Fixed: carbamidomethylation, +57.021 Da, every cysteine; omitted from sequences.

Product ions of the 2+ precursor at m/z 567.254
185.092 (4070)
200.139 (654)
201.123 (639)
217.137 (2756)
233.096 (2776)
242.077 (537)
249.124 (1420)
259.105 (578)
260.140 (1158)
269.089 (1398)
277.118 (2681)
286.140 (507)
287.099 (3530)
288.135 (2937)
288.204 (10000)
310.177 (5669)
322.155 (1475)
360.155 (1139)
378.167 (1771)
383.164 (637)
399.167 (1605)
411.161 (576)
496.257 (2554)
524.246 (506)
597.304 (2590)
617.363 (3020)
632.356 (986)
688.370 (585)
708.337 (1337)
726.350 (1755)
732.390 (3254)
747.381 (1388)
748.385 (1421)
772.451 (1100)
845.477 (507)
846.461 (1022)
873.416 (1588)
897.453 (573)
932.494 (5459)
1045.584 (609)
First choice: EMFETWYK
Estimated confidence: 0.99
Not ruled out: none
Calculated monoisotopic mass: 1132.4899 Da | Measured neutral mass: 1132.493 Da
Assignments: {"a2": 233.10, "y2": 310.18, "int(FET-H2O)": 360.16, "int(FET)": 378.17, "y3": 496.26, "y4": 597.30, "y5-H2O": 708.34, "y5": 726.35, "y6": 873.42}

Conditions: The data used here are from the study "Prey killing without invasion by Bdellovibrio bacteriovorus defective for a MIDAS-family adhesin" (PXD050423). Conditions of this sample: organism: Escherichia coli prey with Bdellovibrio bacteriovorus predator; strain: B. bacteriovorus HD100 Δbd0875 on E. coli S17-1; material: empty bdelloplasts enriched by Percoll gradient; genotype: predator deletion of bd0875 (MIDAS adhesin). The digesting enzyme was trypsin. Acquisition: HCD on Q Exactive.